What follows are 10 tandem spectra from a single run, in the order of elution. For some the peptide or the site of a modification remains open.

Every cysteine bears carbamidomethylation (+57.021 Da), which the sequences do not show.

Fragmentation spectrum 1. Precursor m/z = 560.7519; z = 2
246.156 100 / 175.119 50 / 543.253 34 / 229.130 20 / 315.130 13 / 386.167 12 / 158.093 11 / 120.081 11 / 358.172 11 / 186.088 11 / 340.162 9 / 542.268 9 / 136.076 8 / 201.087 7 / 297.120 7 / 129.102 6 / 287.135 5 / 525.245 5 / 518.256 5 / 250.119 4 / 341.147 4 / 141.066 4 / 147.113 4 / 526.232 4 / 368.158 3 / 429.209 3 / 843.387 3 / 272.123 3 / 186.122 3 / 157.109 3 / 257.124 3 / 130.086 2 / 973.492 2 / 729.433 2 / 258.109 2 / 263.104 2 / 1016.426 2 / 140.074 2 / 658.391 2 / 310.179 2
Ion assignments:
| m/z | ion |
|---|---|
| 147.113 | y1 |
| 310.179 | y2 |
| 843.387 | y6 |
| 129.102 | y1-H2O |
| 130.086 | y1-NH3 |
| 250.119 | a2 |
| 120.081 | immonium F |
| 136.076 | immonium Y |
Best match: NYEQEFYK - 90%
Modified residues: none
Elemental formula: C52H69N11O17
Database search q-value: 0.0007
Residues whose order the peaks leave open: N1-Y2, E3-F6

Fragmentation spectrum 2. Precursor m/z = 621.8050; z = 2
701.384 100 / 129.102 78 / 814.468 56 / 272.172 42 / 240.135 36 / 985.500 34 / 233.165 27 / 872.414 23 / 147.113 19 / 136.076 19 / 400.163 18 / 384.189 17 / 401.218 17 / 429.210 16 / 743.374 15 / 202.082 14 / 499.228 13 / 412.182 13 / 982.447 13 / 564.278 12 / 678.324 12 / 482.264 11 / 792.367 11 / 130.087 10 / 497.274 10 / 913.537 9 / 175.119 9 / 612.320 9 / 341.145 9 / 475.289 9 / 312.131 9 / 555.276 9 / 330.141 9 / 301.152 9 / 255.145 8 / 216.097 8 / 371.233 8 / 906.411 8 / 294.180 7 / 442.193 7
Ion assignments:
| m/z | ion |
|---|---|
| 147.113 | y1 |
| 982.447 | b9 |
| 129.102 | y1-H2O |
| 130.087 | y1-NH3 |
| 429.210 | b4-H2O |
| 233.165 | a2 |
| 136.076 | immonium Y |
Best match: FIDASVGYENK - 60%
Probably mixed in: FDHVITNMNNNYEPR, 3+, precursor 621.95. Ions: y1 175.119, y2 272.172, b3 400.163, b4 499.228, y4 564.278, y5 678.324, y6 792.367, y7 906.411

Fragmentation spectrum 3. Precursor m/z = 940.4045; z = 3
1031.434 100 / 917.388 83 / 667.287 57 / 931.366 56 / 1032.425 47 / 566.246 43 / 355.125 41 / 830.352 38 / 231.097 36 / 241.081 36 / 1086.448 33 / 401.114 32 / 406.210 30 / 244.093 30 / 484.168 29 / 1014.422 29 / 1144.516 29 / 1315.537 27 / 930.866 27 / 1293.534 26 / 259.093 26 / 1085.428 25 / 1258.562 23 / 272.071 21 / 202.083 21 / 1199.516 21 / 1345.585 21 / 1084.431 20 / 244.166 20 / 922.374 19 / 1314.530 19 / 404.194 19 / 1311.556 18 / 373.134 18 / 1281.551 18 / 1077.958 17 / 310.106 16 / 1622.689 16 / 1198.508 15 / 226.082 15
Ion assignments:
| m/z | ion |
|---|---|
| 406.210 | y3 |
| 566.246 | y4 |
| 667.287 | y5 |
| 830.352 | y6 |
| 917.388 | y7 |
| 1031.434 | y8 |
| 1144.516 | y9 |
| 1258.562 | y10 |
| 1345.585 | y11 |
| 1622.689 | y13 |
| 259.093 | b2 |
| 373.134 | b3 |
| 1084.431 | b9 |
| 1311.556 | b11 |
| 241.081 | b2-H2O |
| 355.125 | b3-H2O |
| 484.168 | b4-H2O |
| 1293.534 | b11-H2O |
| 1198.508 | b20-H2O++ |
| 231.097 | a2 |
| 202.083 | internal SN |
| 226.082 | internal EN-H2O |
| 244.093 | internal EN |
| 1085.428 | b9 isotope |
Best match: EENEEQTSHLNYSNLNSYTCCVK - 99%
Modified residues: only the fixed ones
Elemental formula: C115H175N33O46S2
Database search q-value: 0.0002
Residues whose order the peaks leave open: E4-H9, C21-K23

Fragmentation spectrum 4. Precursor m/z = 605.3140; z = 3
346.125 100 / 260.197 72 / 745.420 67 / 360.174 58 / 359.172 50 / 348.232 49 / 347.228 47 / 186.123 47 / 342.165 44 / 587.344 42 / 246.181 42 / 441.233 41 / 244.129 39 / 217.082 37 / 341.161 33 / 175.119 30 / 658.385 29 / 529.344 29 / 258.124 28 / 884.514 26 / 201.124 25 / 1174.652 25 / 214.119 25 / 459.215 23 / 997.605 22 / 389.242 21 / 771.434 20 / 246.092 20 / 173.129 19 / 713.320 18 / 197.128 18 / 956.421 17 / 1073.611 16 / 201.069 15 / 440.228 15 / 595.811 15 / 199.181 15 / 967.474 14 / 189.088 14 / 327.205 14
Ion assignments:
| m/z | ion |
|---|---|
| 175.119 | y1 |
| 529.344 | y4 |
| 658.385 | y5 |
| 745.420 | y6 |
| 1073.611 | y9 |
| 1174.652 | y10 |
| 246.092 | b2 |
| 956.421 | b9 |
Best match: MNSIGHTTNISEQLIR - 99%
Modified residues: none
Elemental formula: C75H128N24O26S
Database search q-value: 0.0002
Residues whose order the peaks leave open: M1-N2, S3-H6, T8-N9, Q13-I15

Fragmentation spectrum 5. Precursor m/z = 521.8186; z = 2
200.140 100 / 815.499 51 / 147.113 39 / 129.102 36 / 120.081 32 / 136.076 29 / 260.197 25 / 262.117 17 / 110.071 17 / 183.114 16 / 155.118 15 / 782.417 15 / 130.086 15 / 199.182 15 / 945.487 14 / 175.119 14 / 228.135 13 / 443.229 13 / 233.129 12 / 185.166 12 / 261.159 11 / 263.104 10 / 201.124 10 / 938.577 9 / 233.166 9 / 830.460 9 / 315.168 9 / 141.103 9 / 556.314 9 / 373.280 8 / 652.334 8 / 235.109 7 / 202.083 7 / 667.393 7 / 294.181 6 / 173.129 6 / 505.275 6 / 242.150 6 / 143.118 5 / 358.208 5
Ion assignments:
| m/z | ion |
|---|---|
| 147.113 | y1 |
| 260.197 | y2 |
| 373.280 | y3 |
| 815.499 | y7 |
| 228.135 | b2 |
| 315.168 | b3 |
| 129.102 | y1-H2O |
| 130.086 | y1-NH3 |
| 652.334 | b6-H2O |
| 200.140 | a2 |
| 173.129 | internal IS-CO |
| 183.114 | internal IS-H2O |
| 201.124 | internal IS |
| 202.083 | internal SN |
| 242.150 | internal LQ |
| 443.229 | internal SNLQ |
Best match: NISNLQILK - 99%
Modified residues: none
Elemental formula: C46H83N13O14
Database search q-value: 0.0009
Residues whose order the peaks leave open: N1-I2, N4-Q6

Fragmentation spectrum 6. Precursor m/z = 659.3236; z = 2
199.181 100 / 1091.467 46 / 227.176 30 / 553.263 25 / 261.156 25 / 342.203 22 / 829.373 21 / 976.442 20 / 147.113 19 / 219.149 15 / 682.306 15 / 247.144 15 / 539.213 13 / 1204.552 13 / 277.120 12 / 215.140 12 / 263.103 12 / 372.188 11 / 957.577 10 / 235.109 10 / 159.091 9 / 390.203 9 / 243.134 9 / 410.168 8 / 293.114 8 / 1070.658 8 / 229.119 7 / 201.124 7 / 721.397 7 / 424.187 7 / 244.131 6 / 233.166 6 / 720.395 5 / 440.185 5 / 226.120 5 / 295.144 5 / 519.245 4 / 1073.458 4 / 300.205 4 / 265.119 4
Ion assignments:
| m/z | ion |
|---|---|
| 147.113 | y1 |
| 261.156 | y2 |
| 390.203 | y3 |
| 553.263 | y4 |
| 682.306 | y5 |
| 829.373 | y6 |
| 976.442 | y7 |
| 1091.467 | y8 |
| 1204.552 | y9 |
| 227.176 | b2 |
| 342.203 | b3 |
| 244.131 | y2-NH3 |
| 372.188 | y3-H2O |
| 1073.458 | y8-H2O |
| 199.181 | a2 |
| 201.124 | internal LD-CO |
| 229.119 | internal LD |
| 235.109 | internal DF-CO |
| 263.103 | internal DF |
| 265.119 | internal EY-CO |
| 277.120 | internal FE |
| 293.114 | internal EY |
| 295.144 | internal FF |
| 424.187 | internal FFE |
| 440.185 | internal FEY |
| 539.213 | internal DFFE |
Best match: LLDFFEYENK - 99%
Modified residues: none
Elemental formula: C63H88N12O19
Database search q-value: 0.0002
Residues whose order the peaks leave open: none

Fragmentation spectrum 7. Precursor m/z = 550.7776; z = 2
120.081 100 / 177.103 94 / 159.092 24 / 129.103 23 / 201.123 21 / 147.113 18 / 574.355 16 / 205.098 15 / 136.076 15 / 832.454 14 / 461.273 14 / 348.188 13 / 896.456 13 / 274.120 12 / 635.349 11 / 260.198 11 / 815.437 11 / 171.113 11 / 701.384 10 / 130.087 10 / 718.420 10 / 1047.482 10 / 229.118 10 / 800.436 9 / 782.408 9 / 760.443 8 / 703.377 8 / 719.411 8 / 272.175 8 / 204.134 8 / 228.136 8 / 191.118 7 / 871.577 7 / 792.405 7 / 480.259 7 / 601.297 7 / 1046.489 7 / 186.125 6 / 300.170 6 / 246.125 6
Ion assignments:
| m/z | ion |
|---|---|
| 147.113 | y1 |
| 260.198 | y2 |
| 635.349 | y5 |
| 782.408 | y6 |
| 896.456 | y7 |
| 205.098 | b2 |
| 129.103 | y1-H2O |
| 130.087 | y1-NH3 |
| 718.420 | y6-CH4SO |
| 832.454 | y7-CH4SO |
| 177.103 | a2 |
| 201.123 | internal DL-CO |
| 229.118 | internal DL |
| 120.081 | immonium F |
Best match: GFNFM[Oxidation]DLLK - 99%
Modified residues: oxidation on M5
Elemental formula: C51H77N11O14S
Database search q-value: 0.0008
Residues whose order the peaks leave open: G1-F2, M5-L7

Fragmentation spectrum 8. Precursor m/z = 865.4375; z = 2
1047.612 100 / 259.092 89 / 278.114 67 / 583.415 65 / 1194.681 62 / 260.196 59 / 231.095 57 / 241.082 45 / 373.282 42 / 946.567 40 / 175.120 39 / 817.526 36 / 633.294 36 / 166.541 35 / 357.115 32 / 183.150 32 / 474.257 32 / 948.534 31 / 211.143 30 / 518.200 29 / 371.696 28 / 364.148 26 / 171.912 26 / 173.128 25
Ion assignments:
| m/z | ion |
|---|---|
| 260.196 | y2 |
| 373.282 | y3 |
| 583.415 | y5 |
| 817.526 | y7 |
| 946.567 | y8 |
| 1047.612 | y9 |
| 1194.681 | y10 |
| 259.092 | b2 |
| 241.082 | b2-H2O |
| 231.095 | a2 |
| 183.150 | internal PI-CO |
| 211.143 | internal PI |
| 278.114 | internal YN |
Best match: EEYNFTEFSPIILK - 99%
Modified residues: none
Elemental formula: C82H120N16O25
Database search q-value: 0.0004
Residues whose order the peaks leave open: Y3-N4, F8-S9, P10-I11, L13-K14

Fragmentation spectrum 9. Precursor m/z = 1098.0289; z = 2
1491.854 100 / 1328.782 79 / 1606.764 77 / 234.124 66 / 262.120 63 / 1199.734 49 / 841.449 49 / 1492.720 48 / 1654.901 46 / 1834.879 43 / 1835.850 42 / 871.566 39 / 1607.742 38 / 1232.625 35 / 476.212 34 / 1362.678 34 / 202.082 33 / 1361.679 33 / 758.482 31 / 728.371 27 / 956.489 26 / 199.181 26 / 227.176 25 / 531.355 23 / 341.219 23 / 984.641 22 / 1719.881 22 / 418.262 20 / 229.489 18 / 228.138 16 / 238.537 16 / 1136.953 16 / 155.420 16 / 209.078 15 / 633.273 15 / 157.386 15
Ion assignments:
| m/z | ion |
|---|---|
| 728.371 | y5 |
| 841.449 | y6 |
| 956.489 | y7 |
| 1232.625 | y9 |
| 1361.679 | y10 |
| 1492.720 | y11 |
| 1606.764 | y12 |
| 1834.879 | y14 |
| 262.120 | b2 |
| 476.212 | b4 |
| 234.124 | a2 |
| 1362.678 | y10 isotope |
Best match: NFVDINMEYLDLYNYIR - 99%
Modified residues: none
Elemental formula: C101H147N23O30S
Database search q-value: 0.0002
Residues whose order the peaks leave open: N1-F2, Y9-L10, Y13-R17
Probably mixed in: LLNSNYYETNIINILGTIK, 2+, precursor 1098.61. Ions: b2 227.176, b3 341.219, y5 531.355, y7 758.482, y8 871.566, y11 1199.734, y12 1328.782, y13 1491.854, y14 1654.901

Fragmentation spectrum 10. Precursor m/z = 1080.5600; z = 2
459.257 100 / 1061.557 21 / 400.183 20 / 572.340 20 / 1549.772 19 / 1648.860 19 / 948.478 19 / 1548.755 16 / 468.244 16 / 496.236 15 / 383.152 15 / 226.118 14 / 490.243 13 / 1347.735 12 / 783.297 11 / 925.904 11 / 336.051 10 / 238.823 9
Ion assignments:
| m/z | ion |
|---|---|
| 459.257 | y4 |
| 572.340 | y5 |
| 948.478 | y8 |
| 1061.557 | y9 |
| 400.183 | b4 |
| 383.152 | b4-NH3 |
| 496.236 | b5-NH3 |
| 226.118 | internal PQ |
Best match: GIDNIVCDLVINFDIPQSK - 90%
Modified residues: only the fixed ones
Elemental formula: C95H154N24O31S
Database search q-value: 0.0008
Residues whose order the peaks leave open: G1-N4, I5-V10, N12-D14, P16-K19

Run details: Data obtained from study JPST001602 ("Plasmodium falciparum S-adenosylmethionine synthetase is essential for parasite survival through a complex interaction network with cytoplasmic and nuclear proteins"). Recorded for this sample: organism: Plasmodium falciparum; strain: NF54; extract: streptavidin pull-down of biotinylated proteins; method: nanoLC-MS/MS Orbitrap Exploris 480 DDA positive mode. Protein cleavage by trypsin. Ion dissociation was performed by HCD.